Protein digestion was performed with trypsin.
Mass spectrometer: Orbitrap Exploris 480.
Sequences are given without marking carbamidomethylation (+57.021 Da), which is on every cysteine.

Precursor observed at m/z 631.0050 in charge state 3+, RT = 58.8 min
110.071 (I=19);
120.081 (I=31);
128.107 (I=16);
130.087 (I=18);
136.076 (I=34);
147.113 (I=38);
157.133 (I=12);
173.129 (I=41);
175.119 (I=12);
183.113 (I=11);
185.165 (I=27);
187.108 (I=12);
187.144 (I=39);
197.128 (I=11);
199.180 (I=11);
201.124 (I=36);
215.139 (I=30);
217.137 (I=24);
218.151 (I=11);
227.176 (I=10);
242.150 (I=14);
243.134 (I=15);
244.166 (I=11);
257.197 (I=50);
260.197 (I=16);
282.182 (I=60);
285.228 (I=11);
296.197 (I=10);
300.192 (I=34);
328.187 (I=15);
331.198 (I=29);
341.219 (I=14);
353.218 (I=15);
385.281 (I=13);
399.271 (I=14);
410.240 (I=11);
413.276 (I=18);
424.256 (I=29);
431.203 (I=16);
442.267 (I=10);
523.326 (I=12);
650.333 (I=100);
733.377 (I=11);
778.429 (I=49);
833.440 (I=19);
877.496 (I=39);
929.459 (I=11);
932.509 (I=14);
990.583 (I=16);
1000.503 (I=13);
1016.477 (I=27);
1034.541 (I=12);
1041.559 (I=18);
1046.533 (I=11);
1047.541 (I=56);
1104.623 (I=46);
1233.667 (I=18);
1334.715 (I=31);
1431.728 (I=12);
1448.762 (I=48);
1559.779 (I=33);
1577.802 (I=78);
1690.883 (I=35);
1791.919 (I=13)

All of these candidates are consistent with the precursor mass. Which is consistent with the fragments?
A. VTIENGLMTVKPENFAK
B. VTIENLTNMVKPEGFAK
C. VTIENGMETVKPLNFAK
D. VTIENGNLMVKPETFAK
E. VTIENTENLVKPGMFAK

Answer: E
Ion matches (b and y): 11 for A, 9 for B, 10 for C, 9 for D and 15 for E.

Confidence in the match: near certain
Marked peaks: 120.081 imm. F | 130.087 y1-NH3 | 147.113 y1 | 173.129 a2 | 183.113 y3++ | 187.144 int TI-CO | 197.128 int TI-H2O | 201.124 b2 | 215.139 int TI | 218.151 y2 | 243.134 int IE | 296.197 b3-H2O | 650.333 y6 | 778.429 y7 | 877.496 y8 | 990.583 y9 | 1104.623 y10 | 1233.667 y11 | 1334.715 y12 | 1431.728 y13-NH3 | 1448.762 y13 | 1559.779 y14-H2O | 1577.802 y14 | 1690.883 y15 | 1791.919 y16